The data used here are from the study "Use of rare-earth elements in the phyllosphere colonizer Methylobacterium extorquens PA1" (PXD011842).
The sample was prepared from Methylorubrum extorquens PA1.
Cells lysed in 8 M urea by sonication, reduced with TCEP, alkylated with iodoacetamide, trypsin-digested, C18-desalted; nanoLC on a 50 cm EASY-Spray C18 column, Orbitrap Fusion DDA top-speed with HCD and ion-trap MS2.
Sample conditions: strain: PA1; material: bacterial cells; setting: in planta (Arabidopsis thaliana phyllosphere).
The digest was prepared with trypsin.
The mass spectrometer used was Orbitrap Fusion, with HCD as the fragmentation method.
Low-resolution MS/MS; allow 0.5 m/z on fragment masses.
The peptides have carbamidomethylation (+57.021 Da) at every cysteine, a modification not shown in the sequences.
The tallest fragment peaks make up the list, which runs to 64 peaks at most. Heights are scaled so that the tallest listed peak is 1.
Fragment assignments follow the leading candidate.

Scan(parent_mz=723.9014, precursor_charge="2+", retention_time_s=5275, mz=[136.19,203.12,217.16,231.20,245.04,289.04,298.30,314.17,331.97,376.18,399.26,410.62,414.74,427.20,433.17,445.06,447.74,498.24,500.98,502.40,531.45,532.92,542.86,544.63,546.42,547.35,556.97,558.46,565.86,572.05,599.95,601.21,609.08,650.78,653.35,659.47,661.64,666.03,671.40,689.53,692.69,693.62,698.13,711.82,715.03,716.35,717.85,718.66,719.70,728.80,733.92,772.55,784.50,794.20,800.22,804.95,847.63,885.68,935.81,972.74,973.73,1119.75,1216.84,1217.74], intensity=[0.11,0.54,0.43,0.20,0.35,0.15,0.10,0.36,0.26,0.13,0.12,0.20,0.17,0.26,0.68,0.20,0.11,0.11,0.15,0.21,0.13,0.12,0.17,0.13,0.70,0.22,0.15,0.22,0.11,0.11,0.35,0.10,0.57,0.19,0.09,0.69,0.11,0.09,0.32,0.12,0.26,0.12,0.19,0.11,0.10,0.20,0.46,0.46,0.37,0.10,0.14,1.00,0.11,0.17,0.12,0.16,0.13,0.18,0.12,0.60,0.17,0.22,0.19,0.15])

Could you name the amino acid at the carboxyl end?
Residue: arginine (R).

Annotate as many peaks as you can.
a2: 203.12
b2: 231.20
y4: 376.18
y5: 433.17
y6: 546.42
y6 isotope: 547.35
y12 2+: 609.08
y7: 659.47
prec-H2O 2+: 715.03
y8: 772.55
y9: 885.68
y10: 972.74
y10 isotope: 973.73
y11: 1119.75
y12: 1216.84
y12 isotope: 1217.74

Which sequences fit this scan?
{"TEPFSILLIGSGGR": "99%"}